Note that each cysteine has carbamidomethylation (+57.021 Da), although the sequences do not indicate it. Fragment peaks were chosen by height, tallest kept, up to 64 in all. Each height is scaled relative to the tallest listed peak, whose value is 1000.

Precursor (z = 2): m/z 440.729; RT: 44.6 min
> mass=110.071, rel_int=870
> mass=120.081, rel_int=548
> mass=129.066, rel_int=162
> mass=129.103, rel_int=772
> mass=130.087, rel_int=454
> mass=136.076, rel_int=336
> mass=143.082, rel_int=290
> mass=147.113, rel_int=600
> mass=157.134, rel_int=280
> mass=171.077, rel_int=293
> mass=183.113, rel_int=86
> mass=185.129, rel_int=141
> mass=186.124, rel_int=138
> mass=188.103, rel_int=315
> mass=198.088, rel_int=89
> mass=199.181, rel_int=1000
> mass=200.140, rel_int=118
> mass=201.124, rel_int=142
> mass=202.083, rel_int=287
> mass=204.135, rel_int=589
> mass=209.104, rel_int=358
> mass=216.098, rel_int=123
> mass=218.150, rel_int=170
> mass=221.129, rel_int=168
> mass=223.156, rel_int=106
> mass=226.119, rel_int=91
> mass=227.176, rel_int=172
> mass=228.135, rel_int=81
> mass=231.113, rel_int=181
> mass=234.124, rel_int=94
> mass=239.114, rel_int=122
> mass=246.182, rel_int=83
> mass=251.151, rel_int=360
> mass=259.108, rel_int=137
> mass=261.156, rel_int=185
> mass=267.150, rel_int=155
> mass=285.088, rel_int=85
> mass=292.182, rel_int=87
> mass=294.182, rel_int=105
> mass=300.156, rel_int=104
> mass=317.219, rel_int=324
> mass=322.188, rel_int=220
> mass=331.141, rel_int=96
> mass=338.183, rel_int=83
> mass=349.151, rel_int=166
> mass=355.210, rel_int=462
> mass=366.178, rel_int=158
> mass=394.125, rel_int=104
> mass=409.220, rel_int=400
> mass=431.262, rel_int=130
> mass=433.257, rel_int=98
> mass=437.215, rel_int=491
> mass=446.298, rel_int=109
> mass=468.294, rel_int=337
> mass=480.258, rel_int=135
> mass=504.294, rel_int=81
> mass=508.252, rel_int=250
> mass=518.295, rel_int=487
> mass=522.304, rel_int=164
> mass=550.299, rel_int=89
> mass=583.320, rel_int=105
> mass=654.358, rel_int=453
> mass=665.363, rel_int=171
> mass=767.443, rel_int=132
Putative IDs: {"NTFSNLGK": "99%"}
Modified residues: none
Calculated monoisotopic mass: 879.4450 Da
Bond coverage: 6 of 7
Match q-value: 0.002
Protein match: Uncharacterized protein (HMPREF0397_1121, D5RD36)
Taxon: Fusobacterium nucleatum
Annotation:
- y1, 147.113
- y2, 204.135
- y3, 317.219
- y4, 431.262
- y5, 518.295
- y6, 665.363
- b2, 216.098
- y1-18, 129.103
- y1-17, 130.087
- y2-18, 186.124
- b2-18, 198.088
- a2, 188.103
- internal FSN-18, 331.141
- internal FSN, 349.151
- imm. F, 120.081

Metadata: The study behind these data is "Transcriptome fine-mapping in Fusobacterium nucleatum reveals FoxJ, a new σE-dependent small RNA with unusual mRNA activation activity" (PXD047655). The sample under study is from Fusobacterium nucleatum subsp. nucleatum ATCC 23726. Peptides were produced with trypsin as the protease. Which instrument and fragmentation? Orbitrap Fusion and HCD.